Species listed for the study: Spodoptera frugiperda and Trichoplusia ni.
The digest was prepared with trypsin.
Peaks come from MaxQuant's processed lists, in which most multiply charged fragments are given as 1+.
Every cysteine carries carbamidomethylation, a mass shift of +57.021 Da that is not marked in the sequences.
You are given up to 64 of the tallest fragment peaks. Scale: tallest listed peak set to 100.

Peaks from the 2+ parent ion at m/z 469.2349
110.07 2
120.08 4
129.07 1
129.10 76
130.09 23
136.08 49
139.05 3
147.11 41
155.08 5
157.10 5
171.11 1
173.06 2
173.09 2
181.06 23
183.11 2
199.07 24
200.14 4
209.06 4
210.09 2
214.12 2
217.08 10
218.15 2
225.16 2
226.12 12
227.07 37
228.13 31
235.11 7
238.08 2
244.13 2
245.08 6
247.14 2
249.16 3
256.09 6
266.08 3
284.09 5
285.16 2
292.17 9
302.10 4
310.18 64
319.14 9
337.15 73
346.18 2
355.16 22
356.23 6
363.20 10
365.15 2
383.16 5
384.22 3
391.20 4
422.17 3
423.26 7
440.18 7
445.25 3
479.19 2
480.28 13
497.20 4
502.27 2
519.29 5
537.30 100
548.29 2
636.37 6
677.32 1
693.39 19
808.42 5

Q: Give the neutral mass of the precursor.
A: The calculation (m/z − 1.00728) × 2 returns 936.455 Da.

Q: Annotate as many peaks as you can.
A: 129.10 -> y(1)-H2O+; 130.09 -> y(1)-NH3+; 136.08 -> Y immonium; 147.11 -> y(1)+; 157.10 -> int(GV); 171.11 -> int(GL); 173.06 -> int(DG); 214.12 -> int(GVG); 217.08 -> a(2)+; 227.07 -> b(2)-H2O+; 228.13 -> int(GGL); 245.08 -> b(2)+; 284.09 -> b(3)-H2O+; 292.17 -> y(2)-H2O+; 302.10 -> b(3)+; 310.18 -> y(2)+; 383.16 -> b(4)-H2O+; 391.20 -> int(GGLY); 423.26 -> y(3)+; 440.18 -> b(5)-H2O+; 480.28 -> y(4)+; 497.20 -> b(6)-H2O+; 537.30 -> y(5)+; 636.37 -> y(6)+; 693.39 -> y(7)+; 808.42 -> y(8)+

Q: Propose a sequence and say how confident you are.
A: EDGVGGLYK (prob. 99%)